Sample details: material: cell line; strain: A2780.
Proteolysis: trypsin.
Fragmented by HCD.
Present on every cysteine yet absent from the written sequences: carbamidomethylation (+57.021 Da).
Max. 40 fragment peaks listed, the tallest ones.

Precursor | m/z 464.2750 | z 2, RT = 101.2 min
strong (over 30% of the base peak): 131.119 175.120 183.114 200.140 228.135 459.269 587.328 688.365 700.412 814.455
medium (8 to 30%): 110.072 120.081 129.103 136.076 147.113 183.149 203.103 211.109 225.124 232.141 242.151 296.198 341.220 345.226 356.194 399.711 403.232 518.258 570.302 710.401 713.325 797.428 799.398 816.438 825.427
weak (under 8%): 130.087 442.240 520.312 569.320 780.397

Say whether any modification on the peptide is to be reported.
No modifications to list.

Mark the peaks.
- 175.12: y1 +R
- 232.14: y2 +G
- 345.23: y3 +I
- 459.27: y4 +N
- 587.33: y5 +Q
- 700.41: y6 +L
- 814.46: y7 +N
- 228.14: b2 +LN
- 341.22: b3 +L
- 442.24: y4-NH3
- 570.30: y5-NH3
- 797.43: y7-NH3
- 211.11: b2-NH3
- 200.14: a2
- 242.15: int(LQ)
- 356.19: int(NLQ)

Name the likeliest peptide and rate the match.
LNLQNIGR
Assignment confidence: firm, 99%

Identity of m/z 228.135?
At m/z 228.135 the ion is b2, which denotes the first 2 residues (LN), charge 1+.

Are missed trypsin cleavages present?
None were missed.

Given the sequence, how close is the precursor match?
The calculated m/z is 464.2722, so the error is +6.1 ppm.

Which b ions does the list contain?
b2 and b3.